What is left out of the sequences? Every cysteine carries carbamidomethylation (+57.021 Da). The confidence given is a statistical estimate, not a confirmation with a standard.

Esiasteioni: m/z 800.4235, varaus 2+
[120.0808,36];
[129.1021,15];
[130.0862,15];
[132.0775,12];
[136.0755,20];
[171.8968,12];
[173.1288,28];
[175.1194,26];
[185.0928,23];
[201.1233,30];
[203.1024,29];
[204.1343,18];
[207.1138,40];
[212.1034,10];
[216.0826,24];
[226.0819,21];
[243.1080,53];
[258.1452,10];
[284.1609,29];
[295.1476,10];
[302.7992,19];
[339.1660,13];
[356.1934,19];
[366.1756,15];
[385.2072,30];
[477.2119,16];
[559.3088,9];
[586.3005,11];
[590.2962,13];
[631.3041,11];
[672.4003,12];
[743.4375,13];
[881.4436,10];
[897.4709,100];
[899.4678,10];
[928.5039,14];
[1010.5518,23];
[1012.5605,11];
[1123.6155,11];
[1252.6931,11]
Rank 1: SFNQLIPNFNIHR
Estimated confidence: 90%
Modified residues: none
Error: +0.4 ppm
Explained intensity: 35%
Bond coverage: 4 of 12
Order not fixed by the main ion series: S1-Q4, P7-H12
Annotation: y(7)+ at 897.4709, a(2)+ at 207.1138, imm F at 120.0808, y(1)+ at 175.1194, y(8)+ at 1010.5518, NQL internal at 356.1934, b(4)+ at 477.2119, b(5)+ at 590.2962, PNFNI internal at 586.3005, y(2)-NH3+ at 295.1476

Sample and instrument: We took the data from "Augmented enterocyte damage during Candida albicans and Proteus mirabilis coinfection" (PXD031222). Species in the dataset: Candida albicans and Proteus mirabilis HI4320. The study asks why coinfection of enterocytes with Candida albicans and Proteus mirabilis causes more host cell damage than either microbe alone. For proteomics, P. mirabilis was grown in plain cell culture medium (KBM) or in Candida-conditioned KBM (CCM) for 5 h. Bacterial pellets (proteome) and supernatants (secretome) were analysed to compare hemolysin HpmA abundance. Recorded for this sample: strain: HI4320; medium: KBM cell culture medium; treatment: none (unconditioned medium); time: 5 h. Protease: trypsin. These spectra were measured on Q Exactive HF.